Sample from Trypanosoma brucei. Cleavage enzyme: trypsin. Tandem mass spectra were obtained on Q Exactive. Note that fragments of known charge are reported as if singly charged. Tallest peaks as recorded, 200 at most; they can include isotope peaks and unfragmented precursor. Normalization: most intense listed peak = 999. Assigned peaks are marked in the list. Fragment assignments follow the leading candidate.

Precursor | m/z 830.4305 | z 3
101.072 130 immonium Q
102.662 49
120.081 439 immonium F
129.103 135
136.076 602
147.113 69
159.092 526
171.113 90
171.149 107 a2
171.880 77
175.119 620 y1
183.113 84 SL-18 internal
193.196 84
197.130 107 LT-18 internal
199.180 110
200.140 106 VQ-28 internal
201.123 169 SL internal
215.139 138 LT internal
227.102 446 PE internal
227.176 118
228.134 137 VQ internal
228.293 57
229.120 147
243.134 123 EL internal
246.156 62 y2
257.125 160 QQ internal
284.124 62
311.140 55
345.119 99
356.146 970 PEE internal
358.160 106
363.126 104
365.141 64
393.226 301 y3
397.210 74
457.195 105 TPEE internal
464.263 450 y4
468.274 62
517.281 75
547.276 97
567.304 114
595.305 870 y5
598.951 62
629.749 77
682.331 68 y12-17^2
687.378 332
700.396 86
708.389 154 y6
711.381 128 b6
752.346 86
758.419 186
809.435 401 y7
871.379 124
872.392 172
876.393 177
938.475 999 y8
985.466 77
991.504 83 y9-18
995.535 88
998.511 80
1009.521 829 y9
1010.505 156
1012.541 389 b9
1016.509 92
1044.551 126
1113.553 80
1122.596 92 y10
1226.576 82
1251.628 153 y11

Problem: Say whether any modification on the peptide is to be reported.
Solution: The answer is no.

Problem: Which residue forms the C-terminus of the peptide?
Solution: R, arginine.

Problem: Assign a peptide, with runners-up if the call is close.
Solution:
1) VVQQQQSLTPEELAETLMAFAR 99%

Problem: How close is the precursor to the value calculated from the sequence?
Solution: The theoretical value, m/z 830.4283, yields a relative error of +2.6 ppm.

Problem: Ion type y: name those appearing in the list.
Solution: y1, y2, y3, y4, y5, y6, y7, y8, y9, y10 and y11.

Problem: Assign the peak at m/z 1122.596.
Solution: m/z 1122.596: y10, the last 10 residues (LAETLMAFAR), charge 1+.